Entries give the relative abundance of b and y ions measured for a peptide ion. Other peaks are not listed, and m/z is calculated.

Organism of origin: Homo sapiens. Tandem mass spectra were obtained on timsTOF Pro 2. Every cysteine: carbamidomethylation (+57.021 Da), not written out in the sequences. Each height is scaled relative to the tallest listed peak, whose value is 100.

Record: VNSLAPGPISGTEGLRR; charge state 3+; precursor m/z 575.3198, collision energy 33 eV
501.326 : 83% <y4> / 543.307 : 100% <y10^2> / 571.817 : 50% <y11^2>
620.344 : 76% <y12^2> / 655.862 : 33% <y13^2> / 755.920 : 57% <y15^2>
788.437 : 34% <y7>

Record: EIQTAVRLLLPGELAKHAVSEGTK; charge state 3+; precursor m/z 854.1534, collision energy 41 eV
248.160 : 22% <y2> / 305.182 : 61% <y3> / 414.714 : 100% <y8^2>
456.269 : 79% <b8^2> / 472.240 : 20% <b4> / 478.762 : 24% <y9^2>
512.811 : 26% <b9^2> / 514.280 : 24% <y10^2> / 521.257 : 49% <y5>
569.353 : 35% <b10^2> / 570.822 : 33% <y11^2> / 620.325 : 38% <y6>
691.362 : 21% <y7> / 712.381 : 70% <y14^2> / 768.923 : 36% <y15^2>
802.972 : 32% <b15^2> / 828.421 : 23% <y8> / 882.007 : 61% <y17^2>
911.531 : 41% <b8> / 935.549 : 24% <b17^2> / 956.516 : 20% <y9>
971.068 : 50% <b18^2> / 1009.591 : 50% <y19^2> / 1024.615 : 48% <b9>
1027.553 : 44% <y10> / 1045.110 : 21% <y20^2> / 1064.118 : 24% <b20^2>
1095.634 : 37% <y21^2> / 1128.639 : 23% <b21^2> / 1137.699 : 42% <b10>
1140.637 : 11% <y11> / 1159.663 : 36% <y22^2> / 1326.701 : 25% <y13>
1420.816 : 24% <b13> / 1423.754 : 22% <y14>

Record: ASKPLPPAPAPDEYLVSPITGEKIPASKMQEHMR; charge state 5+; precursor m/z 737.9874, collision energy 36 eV
381.729 : 52% <b8^2> / 384.224 : 35% <b4> / 416.184 : 48% <y6^2>
430.255 : 28% <b9^2> / 443.218 : 58% <y3> / 480.231 : 64% <y7^2>
497.308 : 100% <b5> / 571.814 : 89% <b12^2> / 572.261 : 30% <y4>
594.361 : 12% <b6> / 607.792 : 42% <y10^2> / 664.334 : 47% <y11^2>
691.414 : 28% <b7> / 728.382 : 72% <y12^2> / 762.451 : 14% <b8>
792.903 : 54% <y13^2> / 821.414 : 46% <y14^2> / 831.360 : 77% <y6>
871.937 : 27% <y15^2> / 928.479 : 15% <y16^2> / 930.541 : 49% <b10>
959.455 : 100% <y7> / 977.006 : 26% <y17^2> / 1020.522 : 15% <y18^2>
1046.487 : 47% <y8> / 1070.056 : 54% <y19^2> / 1126.598 : 28% <y20^2>
1208.130 : 38% <y21^2> / 1214.577 : 30% <y10> / 1327.661 : 67% <y11>

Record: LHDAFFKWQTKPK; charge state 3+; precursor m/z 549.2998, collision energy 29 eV
244.166 : 83% <y2> / 251.150 : 30% <b2> / 366.177 : 60% <b3>
366.179 : 99% <b6^2> / 372.261 : 84% <y3> / 437.214 : 39% <b4>
458.274 : 31% <y7^2> / 473.308 : 41% <y4> / 531.808 : 90% <y8^2>
584.283 : 74% <b5> / 587.296 : 33% <b9^2> / 601.367 : 96% <y5>
605.343 : 97% <y9^2> / 640.861 : 77% <y10^2> / 698.375 : 16% <y11^2>
731.351 : 81% <b6> / 766.904 : 51% <y12^2> / 787.446 : 31% <y6>
859.446 : 31% <b7> / 915.541 : 100% <y7> / 1062.609 : 49% <y8>

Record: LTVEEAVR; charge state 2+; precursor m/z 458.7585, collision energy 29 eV
215.139 : 22% <b2> / 345.224 : 18% <y3> / 474.267 : 49% <y4>
603.310 : 100% <y5> / 702.378 : 48% <y6> / 803.426 : 52% <y7>

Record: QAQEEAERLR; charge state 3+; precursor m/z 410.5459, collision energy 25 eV
222.656 : 70% <y3^2> / 288.203 : 11% <y2> / 322.696 : 89% <y5^2>
328.162 : 74% <b3> / 387.217 : 29% <y6^2> / 444.304 : 11% <y3>
451.738 : 49% <y7^2> / 515.767 : 100% <y8^2> / 528.259 : 37% <b9^2>
551.286 : 53% <y9^2> / 573.347 : 42% <y4> / 644.384 : 26% <y5>
902.469 : 14% <y7>

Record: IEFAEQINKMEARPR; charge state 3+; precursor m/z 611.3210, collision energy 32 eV
243.134 : 100% <b2> / 390.202 : 75% <b3> / 499.310 : 57% <y4>
501.269 : 48% <y8^2> / 557.811 : 42% <y9^2> / 621.840 : 89% <y10^2>
628.353 : 14% <y5> / 686.362 : 19% <y11^2> / 721.880 : 54% <y12^2>
759.393 : 42% <y6> / 795.414 : 60% <y13^2> / 859.936 : 63% <y14^2>

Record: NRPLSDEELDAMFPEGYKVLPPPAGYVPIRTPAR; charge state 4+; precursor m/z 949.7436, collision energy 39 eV
585.275 : 100% <b10^2> / 620.794 : 53% <b11^2> / 649.372 : 42% <y12^2>
686.314 : 38% <b12^2> / 697.899 : 45% <y13^2> / 746.425 : 69% <y14^2>
802.967 : 14% <y15^2> / 1139.639 : 77% <y21^2>

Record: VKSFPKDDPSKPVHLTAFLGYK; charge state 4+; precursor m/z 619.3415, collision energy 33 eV
228.171 : 42% <b2> / 310.176 : 23% <y2> / 367.198 : 52% <y3>
459.240 : 34% <b8^2> / 462.271 : 24% <b4> / 480.282 : 100% <y4>
525.293 : 73% <y9^2> / 551.282 : 44% <b10^2> / 574.827 : 44% <y10^2>
623.353 : 44% <y11^2> / 627.350 : 24% <y5> / 698.387 : 23% <y6>
779.443 : 26% <y14^2> / 799.435 : 14% <y7> / 836.956 : 84% <y15^2>
912.519 : 49% <y8> / 917.473 : 53% <b8> / 958.517 : 53% <y17^2>
1049.578 : 11% <y9>

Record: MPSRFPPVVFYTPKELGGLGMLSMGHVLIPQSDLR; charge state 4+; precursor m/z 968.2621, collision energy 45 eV
288.203 : 100% <y2> / 407.207 : 62% <b7^2> / 472.234 : 13% <b4>
506.276 : 23% <b9^2> / 579.810 : 55% <b10^2> / 589.338 : 14% <y10^2>
617.849 : 27% <y11^2> / 619.302 : 29% <b5> / 661.342 : 53% <b11^2>
683.369 : 59% <y12^2> / 715.373 : 71% <y6> / 716.355 : 31% <b6>
726.885 : 63% <y13^2> / 760.392 : 14% <b13^2> / 828.457 : 35% <y7>
848.947 : 15% <y15^2> / 877.458 : 13% <y16^2> / 888.961 : 28% <b15^2>
912.476 : 23% <b8> / 934.000 : 24% <y17^2> / 941.541 : 97% <y8>
945.503 : 52% <b16^2> / 974.013 : 12% <b17^2> / 991.022 : 51% <y19^2>
1011.544 : 12% <b9> / 1040.610 : 12% <y9> / 1047.564 : 13% <y20^2>
1059.066 : 59% <b19^2> / 1087.577 : 29% <b20^2> / 1112.085 : 29% <y21^2>
1158.613 : 12% <b10> / 1177.669 : 36% <y10> / 1209.639 : 62% <b22^2>
1224.659 : 12% <y23^2> / 1318.676 : 45% <b24^2> / 1321.676 : 62% <b11>
1347.186 : 23% <b25^2> / 1422.724 : 44% <b12>

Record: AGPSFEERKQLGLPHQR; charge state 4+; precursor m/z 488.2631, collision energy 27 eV
269.148 : 63% <y4^2> / 303.178 : 52% <y2> / 325.690 : 17% <y5^2>
440.236 : 41% <y3> / 474.772 : 50% <y8^2> / 501.754 : 23% <b9^2>
537.289 : 100% <y4> / 616.870 : 42% <y10^2> / 650.373 : 32% <y5>
681.392 : 42% <y11^2> / 707.378 : 45% <b13^2> / 707.395 : 33% <y6>
745.913 : 31% <y12^2> / 819.447 : 66% <y13^2> / 820.479 : 8% <y7>
824.434 : 44% <b15^2> / 862.963 : 44% <y14^2> / 874.405 : 19% <b8>

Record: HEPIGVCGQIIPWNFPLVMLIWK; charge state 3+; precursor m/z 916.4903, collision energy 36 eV
333.192 : 54% <y2> / 446.276 : 66% <y3> / 477.246 : 57% <b4>
489.727 : 28% <b9^2> / 546.269 : 100% <b10^2> / 633.336 : 38% <b6>
690.401 : 55% <y5> / 772.428 : 56% <y12^2> / 793.366 : 28% <b7>
801.398 : 15% <b14^2> / 850.388 : 22% <b8> / 874.932 : 58% <b15^2>
949.542 : 30% <y15^2> / 978.446 : 22% <b9> / 999.606 : 34% <y8>
1091.530 : 28% <b10> / 1204.614 : 46% <b11> / 1260.717 : 11% <y10>
1543.849 : 53% <y12>

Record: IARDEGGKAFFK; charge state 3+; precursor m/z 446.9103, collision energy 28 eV
294.181 : 50% <y2> / 320.694 : 14% <y5^2> / 341.230 : 38% <b3>
377.716 : 16% <y7^2> / 414.222 : 28% <b8^2> / 441.250 : 48% <y3>
449.741 : 100% <b9^2> / 456.257 : 57% <b4> / 512.287 : 24% <y4>
523.275 : 18% <b10^2> / 577.801 : 26% <y10^2> / 585.299 : 34% <b5>
596.809 : 14% <b11^2> / 613.320 : 62% <y11^2> / 640.382 : 17% <y5>
642.321 : 41% <b6> / 699.342 : 54% <b7> / 754.425 : 40% <y7>
827.437 : 18% <b8> / 883.467 : 16% <y8>

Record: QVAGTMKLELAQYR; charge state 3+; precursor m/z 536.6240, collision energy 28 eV
338.182 : 30% <y2> / 356.193 : 17% <b4> / 466.241 : 50% <y3>
510.795 : 64% <y8^2> / 537.278 : 43% <y4> / 576.316 : 37% <y9^2>
588.281 : 7% <b6> / 626.840 : 14% <y10^2> / 650.362 : 32% <y5>
655.350 : 41% <y11^2> / 690.869 : 37% <y12^2> / 740.403 : 36% <y13^2>
779.405 : 100% <y6> / 892.489 : 30% <y7> / 958.503 : 7% <b9>
1020.584 : 30% <y8> / 1151.624 : 15% <y9>